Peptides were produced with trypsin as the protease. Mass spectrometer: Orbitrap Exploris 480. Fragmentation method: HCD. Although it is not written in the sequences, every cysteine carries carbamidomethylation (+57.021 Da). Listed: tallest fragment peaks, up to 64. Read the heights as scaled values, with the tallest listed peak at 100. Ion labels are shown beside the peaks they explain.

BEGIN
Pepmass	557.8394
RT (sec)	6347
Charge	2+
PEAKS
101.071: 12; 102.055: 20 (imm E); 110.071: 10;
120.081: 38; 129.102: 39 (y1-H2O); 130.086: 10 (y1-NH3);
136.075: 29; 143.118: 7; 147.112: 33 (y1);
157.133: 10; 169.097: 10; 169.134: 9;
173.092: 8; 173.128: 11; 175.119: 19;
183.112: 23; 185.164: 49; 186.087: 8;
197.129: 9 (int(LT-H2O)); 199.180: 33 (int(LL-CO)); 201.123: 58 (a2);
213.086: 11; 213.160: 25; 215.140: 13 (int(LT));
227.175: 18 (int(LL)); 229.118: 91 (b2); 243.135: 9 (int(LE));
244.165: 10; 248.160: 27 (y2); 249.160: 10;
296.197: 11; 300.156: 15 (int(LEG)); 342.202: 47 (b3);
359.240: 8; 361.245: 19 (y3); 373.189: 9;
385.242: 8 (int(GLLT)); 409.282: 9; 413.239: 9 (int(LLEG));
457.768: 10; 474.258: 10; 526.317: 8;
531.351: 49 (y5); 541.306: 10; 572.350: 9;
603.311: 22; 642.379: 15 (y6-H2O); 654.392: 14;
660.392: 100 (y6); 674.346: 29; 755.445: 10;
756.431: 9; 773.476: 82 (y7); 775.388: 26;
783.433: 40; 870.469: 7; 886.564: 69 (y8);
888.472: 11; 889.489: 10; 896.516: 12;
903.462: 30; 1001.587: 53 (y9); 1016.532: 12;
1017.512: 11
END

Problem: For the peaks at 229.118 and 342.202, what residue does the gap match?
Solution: The match is leucine or isoleucine (L/I): gap 113.084, residue mass 113.084.

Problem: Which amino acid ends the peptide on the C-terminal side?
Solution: K = lysine.

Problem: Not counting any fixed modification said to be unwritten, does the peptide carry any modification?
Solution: No.

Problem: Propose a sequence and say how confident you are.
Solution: LDLLEGLLTK [99%]
Probable co-eluting peptide: GLRDVLELTAEDIAR [z=3] - y1 175.119, y3 359.240, b5 541.306, y5 603.311, b6 654.392, y6 674.346, b7 783.433, y8 888.472, b8 896.516